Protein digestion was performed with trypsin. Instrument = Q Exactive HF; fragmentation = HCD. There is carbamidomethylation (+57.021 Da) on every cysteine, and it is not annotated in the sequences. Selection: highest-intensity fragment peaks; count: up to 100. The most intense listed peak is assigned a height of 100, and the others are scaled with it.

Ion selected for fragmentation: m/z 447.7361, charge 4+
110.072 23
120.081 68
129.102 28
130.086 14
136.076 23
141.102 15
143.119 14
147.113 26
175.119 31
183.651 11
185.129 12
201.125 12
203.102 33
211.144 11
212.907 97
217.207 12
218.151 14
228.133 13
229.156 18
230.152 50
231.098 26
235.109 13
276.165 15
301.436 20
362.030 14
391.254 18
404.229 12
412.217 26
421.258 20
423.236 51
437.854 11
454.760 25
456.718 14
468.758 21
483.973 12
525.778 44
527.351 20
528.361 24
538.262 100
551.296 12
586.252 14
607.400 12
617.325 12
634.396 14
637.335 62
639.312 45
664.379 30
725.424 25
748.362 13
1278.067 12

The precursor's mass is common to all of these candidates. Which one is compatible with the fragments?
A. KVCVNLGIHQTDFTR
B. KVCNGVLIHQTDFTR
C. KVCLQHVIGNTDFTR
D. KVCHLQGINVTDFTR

D, KVCHLQGINVTDFTR.

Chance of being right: 0.99
Ion assignments:
175.12	y1
276.17	y2
423.24	y3
538.26	y4
639.31	y5
412.22	b7^2
468.76	b8^2
525.78	b9^2
211.14	b2-NH3
617.33	b11-NH3^2
748.36	b13-NH3^2
110.07	immonium H
120.08	immonium F